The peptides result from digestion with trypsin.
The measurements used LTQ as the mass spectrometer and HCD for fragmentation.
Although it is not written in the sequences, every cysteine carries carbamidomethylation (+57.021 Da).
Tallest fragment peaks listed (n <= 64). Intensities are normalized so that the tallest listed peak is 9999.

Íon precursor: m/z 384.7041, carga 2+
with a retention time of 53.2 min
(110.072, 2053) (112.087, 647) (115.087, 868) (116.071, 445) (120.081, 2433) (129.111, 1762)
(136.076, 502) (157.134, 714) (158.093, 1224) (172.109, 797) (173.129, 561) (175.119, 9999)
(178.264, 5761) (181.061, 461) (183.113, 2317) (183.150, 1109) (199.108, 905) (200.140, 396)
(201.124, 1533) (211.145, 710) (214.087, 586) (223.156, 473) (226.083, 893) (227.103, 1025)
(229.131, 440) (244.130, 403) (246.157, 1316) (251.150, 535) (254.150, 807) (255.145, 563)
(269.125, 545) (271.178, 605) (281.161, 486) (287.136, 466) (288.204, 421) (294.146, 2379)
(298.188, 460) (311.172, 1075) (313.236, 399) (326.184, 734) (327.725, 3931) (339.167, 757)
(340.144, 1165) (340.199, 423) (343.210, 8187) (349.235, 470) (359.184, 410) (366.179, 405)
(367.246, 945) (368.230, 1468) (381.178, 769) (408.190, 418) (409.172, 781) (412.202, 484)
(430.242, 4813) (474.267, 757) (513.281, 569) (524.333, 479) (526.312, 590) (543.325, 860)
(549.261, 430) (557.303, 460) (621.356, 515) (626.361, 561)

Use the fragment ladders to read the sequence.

The precursor is at m/z 384.7041, its charge is 2+, and its neutral mass is 767.394 Da.

In the y series, reading runs from the C-terminus and begins at water plus a proton (19.018):
y1 175.119: +156.101 = R
y2 246.157: +71.038 = A
y3 343.210: +97.053 = P
y4 430.242: +87.032 = S
y5 543.325: +113.083 = L/I
Intact peptide (MH+) less the final y ion: 225.08 = an unassigned stretch

Here is the b series, read from the N-terminus and starting from a proton (1.007):
b(n) 226.083: +225.076 = an unassigned stretch
b(n) 339.167: +113.084 = L/I

Partial sequence: (225.076 Da)LSPAR. L = Leu or Ile.

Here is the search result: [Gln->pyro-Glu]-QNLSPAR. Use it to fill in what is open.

225.076 = [Gln->pyro-Glu]-QN (calculated 225.075)
Whole peptide: calculated 767.393 Da, measured 767.394.

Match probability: 99%
Fragment assignments: {"175.119": "y(1)+", "343.210": "y(3)+", "430.242": "y(4)+", "246.157": "y(2)+", "158.093": "y(1)-NH3+", "311.172": "a(3)+", "226.083": "b(2)+", "543.325": "y(5)+", "409.172": "b(4)-NH3+", "339.167": "b(3)+", "326.184": "y(3)-NH3+", "112.087": "imm(R-NH3)", "229.131": "y(2)-NH3+", "408.190": "b(4)-H2O+"}